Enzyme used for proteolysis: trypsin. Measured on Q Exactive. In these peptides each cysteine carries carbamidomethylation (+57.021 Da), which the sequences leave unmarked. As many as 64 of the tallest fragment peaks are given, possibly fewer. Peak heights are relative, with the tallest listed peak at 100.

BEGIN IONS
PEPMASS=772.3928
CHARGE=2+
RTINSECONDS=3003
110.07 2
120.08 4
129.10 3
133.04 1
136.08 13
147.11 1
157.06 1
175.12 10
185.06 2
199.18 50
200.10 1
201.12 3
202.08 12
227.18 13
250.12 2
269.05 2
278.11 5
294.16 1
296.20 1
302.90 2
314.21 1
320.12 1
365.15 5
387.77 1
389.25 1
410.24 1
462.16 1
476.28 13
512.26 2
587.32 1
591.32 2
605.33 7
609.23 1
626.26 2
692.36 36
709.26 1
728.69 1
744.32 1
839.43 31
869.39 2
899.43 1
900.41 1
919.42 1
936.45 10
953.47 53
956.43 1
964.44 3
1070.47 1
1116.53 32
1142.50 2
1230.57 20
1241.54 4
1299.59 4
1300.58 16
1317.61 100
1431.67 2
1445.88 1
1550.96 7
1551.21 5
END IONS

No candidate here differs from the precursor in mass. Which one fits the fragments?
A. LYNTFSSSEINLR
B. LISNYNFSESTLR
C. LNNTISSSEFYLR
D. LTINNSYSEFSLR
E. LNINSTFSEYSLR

The answer is B. Per candidate, the matched b and y ions number 2 for A, 13 for B, 1 for C, 1 for D and 1 for E.

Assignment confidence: firm, 99%
Peak assignments:
175.12,y1
389.25,y3
476.28,y4
605.33,y5
692.36,y6
839.43,y7
953.47,y8
1116.53,y9
1230.57,y10
1317.61,y11
227.18,b2
314.21,b3
591.32,b5
587.32,y5-H2O
936.45,y8-NH3
1299.59,y11-H2O
1300.58,y11-NH3
296.20,b3-H2O
410.24,b4-H2O
199.18,a2
201.12,int(IS)
202.08,int(SN)
250.12,int(NY-CO)
278.11,int(NY)
365.15,int(SNY)
120.08,imm F
136.08,imm Y